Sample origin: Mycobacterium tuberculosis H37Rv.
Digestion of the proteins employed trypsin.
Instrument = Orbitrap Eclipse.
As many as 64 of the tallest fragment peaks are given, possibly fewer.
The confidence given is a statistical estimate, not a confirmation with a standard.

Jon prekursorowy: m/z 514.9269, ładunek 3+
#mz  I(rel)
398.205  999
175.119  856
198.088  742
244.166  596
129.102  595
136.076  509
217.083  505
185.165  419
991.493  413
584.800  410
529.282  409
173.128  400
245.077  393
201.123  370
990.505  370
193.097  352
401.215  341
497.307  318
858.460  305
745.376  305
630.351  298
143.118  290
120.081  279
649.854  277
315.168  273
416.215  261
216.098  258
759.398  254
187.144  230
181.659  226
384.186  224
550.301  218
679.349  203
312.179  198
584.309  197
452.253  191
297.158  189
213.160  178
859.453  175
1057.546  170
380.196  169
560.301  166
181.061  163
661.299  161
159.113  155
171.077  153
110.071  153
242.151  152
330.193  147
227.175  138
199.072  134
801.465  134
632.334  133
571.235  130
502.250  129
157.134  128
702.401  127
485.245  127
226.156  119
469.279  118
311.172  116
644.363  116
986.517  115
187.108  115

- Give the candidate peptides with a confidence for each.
  DELQAQIDKW[Trp->Kynurenin]HR [probable]

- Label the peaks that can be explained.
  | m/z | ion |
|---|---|
| 110.071 | imm(H) |
| 175.119 | y1 |
| 217.083 | a2 |
| 245.077 | b2 |
| 312.179 | y2 |
| 485.245 | y7-NH3(2+) |
| 502.250 | y3 |
| 529.282 | y8(2+) |
| 584.309 | y9-H2O(2+) |
| 584.800 | y9-NH3(2+) |
| 630.351 | y4 |
| 649.854 | y10(2+) |
| 745.376 | y5 |
| 858.460 | y6 |
| 986.517 | y7 |
| 1057.546 | y8 |

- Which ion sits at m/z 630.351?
  m/z 630.351 is y4: the last 4 residues (KWHR), charge 1+.

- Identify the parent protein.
  Malate synthase G (glcB, P9WK17), residues 58 to 69.

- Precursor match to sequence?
  The computed m/z is 514.9268; the error is therefore +0.1 ppm.